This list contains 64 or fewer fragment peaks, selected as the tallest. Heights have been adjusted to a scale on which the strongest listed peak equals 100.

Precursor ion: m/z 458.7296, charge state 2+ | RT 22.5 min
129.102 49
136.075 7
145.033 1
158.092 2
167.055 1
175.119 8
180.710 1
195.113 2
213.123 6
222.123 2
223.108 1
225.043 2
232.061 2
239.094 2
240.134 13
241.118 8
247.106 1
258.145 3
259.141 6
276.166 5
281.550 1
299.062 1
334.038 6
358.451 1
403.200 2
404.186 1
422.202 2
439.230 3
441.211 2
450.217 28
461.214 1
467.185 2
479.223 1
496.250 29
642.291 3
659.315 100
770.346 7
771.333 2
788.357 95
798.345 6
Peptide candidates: {"KEYGYTR": "99%"}
Elemental formula: C41H61N11O13; Matched intensity: 78%; Protein: Acid phosphatase type 7 (ACP7, Q6ZNF0); Location: 393-399; Species: Homo sapiens; Residues the ladder does not order: none
Explained peaks: y1+ 175.119 | y2+ 276.166 | y3+ 439.230 | y4+ 496.250 | y5+ 659.315 | y6+ 788.357 | b2+ 258.145 | y1-NH3+ 158.092 | y2-NH3+ 259.141 | y3-NH3+ 422.202 | y4-NH3+ 479.223 | y5-NH3+ 642.291 | y6-H2O+ 770.346 | y6-NH3+ 771.333 | b2-H2O+ 240.134 | b2-NH3+ 241.118 | b3-H2O+ 403.200 | b3-NH3+ 404.186 | p-NH3++ 450.217 | immonium Y 136.075

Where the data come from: Derived from Homo sapiens. Fragmentation type: HCD.